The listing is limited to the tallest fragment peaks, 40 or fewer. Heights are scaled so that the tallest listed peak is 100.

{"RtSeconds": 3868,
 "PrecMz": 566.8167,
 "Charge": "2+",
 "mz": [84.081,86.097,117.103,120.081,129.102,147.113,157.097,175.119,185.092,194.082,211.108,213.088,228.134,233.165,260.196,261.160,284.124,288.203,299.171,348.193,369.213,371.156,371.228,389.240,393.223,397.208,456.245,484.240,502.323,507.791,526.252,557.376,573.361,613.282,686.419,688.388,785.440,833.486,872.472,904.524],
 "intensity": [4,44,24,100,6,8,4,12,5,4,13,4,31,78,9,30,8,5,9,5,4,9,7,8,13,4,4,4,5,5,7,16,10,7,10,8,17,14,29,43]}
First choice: FLSPDAIELK 99%
PTMs: none
Mass error: +1.1 ppm
Share of listed intensity explained: 67%
Backbone bonds with an ion: 8 of 9
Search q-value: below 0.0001
Organism: Myxococcus xanthus
Labelled peaks:
K-NH3 immonium 84.081
L/I immonium 86.097
F immonium 120.081
y(1)-H2O 129.102
y(1) 147.113
internal SP-CO 157.097
internal SP 185.092
internal PD 213.088
a(2) 233.165
y(2) 260.196
b(2) 261.160
internal PDA 284.124
b(3) 348.193
internal SPDA 371.156
y(3)-H2O 371.228
y(3) 389.240
y(7)++ 393.223
internal PDAI 397.208
y(4) 502.323
internal PDAIE 526.252
y(5) 573.361
y(6) 688.388
y(7) 785.440
y(8) 872.472
Likely co-fragmented peptide: VQAFEGIVIR, 2+, precursor 566.33. Ions: y(1) 175.119, b(2) 228.134, y(2) 288.203, b(3) 299.171, y(5) 557.376, y(6) 686.419, y(7) 833.486, y(8) 904.524

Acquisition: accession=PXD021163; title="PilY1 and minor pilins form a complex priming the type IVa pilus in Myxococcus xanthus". Species sampled: Myxococcus xanthus DK 1622. Conditions of this sample: strain: DK1622 derivative. Protease for the digest: trypsin. Recorded on Q Exactive.